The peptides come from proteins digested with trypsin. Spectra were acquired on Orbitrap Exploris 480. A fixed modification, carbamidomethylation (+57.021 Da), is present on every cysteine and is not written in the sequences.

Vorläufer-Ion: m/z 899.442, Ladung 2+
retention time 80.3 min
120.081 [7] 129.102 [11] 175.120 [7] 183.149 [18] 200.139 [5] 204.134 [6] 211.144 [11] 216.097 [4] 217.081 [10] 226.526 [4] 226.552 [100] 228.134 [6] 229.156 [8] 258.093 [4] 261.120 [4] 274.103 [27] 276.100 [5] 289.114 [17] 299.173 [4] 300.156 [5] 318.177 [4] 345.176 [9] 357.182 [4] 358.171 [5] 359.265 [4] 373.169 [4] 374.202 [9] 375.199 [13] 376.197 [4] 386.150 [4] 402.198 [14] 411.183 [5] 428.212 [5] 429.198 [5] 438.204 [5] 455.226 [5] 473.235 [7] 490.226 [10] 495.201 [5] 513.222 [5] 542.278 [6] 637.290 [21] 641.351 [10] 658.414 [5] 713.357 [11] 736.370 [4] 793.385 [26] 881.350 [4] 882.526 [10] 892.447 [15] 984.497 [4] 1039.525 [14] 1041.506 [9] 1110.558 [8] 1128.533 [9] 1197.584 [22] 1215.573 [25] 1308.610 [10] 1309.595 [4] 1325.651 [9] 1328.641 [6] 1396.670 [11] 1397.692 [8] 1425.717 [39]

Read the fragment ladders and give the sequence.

Precursor m/z = 899.442, charge = 2+, neutral mass = 1796.869 Da.

From the C-terminus, the y series, with water plus one proton (19.018) as its origin:
y2 204.134: +185.116 = maybe G + K; order not shown
y3 318.177: +114.043 = N
y4 375.199: +57.022 = G
y5 490.226: +115.027 = D
y6 637.290: +147.064 = F
y7 736.370: +99.080 = V
y8 793.385: +57.015 = G
y9 892.447: +99.062 = V
y10 1039.525: +147.078 = F
y11 1110.558: +71.033 = A
y12 1197.584: +87.026 = S
y13 1325.651: +128.067 = Q
y14 1396.670: +71.019 = A
MH+ exceeds the last y ion by 401.21, corresponding to an unassigned stretch

b ladder (N-terminus first), start = proton (1.007):
b? 289.114: +288.107 = maybe C(+57.02) + K, or C(+57.02) + Q; order not shown
b? 402.198: +113.084 = L/I
b? 473.235: +71.037 = A

What the steps support is [288.107]LAQSAFVGVFDGN[185.116]; they leave the rest open. L = Leu or Ile.

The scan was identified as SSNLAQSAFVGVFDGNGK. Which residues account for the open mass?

288.107: SSN, 288.107 by calculation
185.116: GK, 185.116 by calculation
The whole peptide comes to 1796.869 Da, against 1796.869 measured.

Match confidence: 0.99
Fragment annotation:
120.081  imm. F
129.102  y1-H2O
204.134  y2
261.120  a3
289.114  b3
299.173  NLA internal
318.177  y3
358.171  y4-NH3
374.202  a4
375.199  y4
402.198  b4
455.226  b5-H2O
473.235  b5
490.226  y5
637.290  y6
736.370  y7
793.385  y8
892.447  y9
1039.525  y10
1110.558  y11
1197.584  y12
1308.610  y13-NH3
1325.651  y13
1396.670  y14